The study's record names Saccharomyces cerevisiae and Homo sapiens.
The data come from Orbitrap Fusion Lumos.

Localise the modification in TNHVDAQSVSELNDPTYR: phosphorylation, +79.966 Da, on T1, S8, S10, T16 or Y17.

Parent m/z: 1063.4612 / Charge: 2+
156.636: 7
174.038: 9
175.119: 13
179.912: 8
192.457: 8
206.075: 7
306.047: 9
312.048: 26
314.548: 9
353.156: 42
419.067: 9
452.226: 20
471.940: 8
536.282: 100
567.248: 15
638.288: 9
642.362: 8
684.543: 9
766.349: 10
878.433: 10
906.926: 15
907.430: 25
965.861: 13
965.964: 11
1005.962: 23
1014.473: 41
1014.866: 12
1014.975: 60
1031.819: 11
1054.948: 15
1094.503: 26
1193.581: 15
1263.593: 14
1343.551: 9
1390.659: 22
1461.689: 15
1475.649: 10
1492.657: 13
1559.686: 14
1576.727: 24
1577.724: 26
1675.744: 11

y9 at 1094.503 and y10 at 1193.581 can be explained by S8 but not by S10. S8 fits b3 at 353.156, b4 at 452.226 and b5 at 567.248; the alternative, T1, fails to. Putting the modification on S8 matches y4 at 536.282, y9 at 1094.503 and y10 at 1193.581; putting it on T16 does not. It sits on S8: TNHVDAQS[Phospho]VSELNDPTYR.

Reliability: confident
Marked peaks: y1 175.119 | b3 353.156 | b4 452.226 | y4 536.282 | b5 567.248 | b6 638.288 | b7 766.349 | y7 878.433 | y16-H3PO4(2+) 906.926 | y16-H3PO4(2+)+i 907.430 | precursor-H3PO4(2+) 1014.473 | precursor-H3PO4(2+)+i 1014.975 | precursor-NH3(2+) 1054.948 | y9 1094.503 | y10 1193.581 | b12-H3PO4 1263.593 | b12-H2O 1343.551 | y12-H3PO4 1390.659 | y13-H3PO4 1461.689 | b14-H3PO4 1492.657 | y13 1559.686 | y14-H3PO4 1576.727 | y14-H3PO4+i 1577.724